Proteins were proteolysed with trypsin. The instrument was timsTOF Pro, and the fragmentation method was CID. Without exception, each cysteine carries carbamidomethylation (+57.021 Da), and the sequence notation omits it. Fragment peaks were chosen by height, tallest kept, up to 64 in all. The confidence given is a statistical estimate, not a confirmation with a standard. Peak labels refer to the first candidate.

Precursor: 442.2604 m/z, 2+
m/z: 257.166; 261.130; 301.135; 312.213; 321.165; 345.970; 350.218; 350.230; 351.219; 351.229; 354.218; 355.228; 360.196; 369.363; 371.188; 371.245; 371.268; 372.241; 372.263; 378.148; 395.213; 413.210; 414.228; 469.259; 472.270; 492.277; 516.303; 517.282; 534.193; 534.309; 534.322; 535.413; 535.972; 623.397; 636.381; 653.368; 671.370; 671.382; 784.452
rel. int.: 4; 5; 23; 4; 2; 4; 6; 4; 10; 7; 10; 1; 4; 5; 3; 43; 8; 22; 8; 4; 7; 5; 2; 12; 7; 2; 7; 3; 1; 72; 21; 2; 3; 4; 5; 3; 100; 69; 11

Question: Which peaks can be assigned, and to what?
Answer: y5 at 671.37, y4 at 534.31, y3 at 371.25, HY internal at 301.14, y6 at 784.45, y3-NH3 at 354.22, b3 at 350.22, y2-NH3 at 257.17, YPV internal at 360.20, y4-NH3 at 517.28

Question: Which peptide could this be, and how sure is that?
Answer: VLHYPVR
Confidence: secure

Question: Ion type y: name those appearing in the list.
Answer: y3, y4, y5 and y6.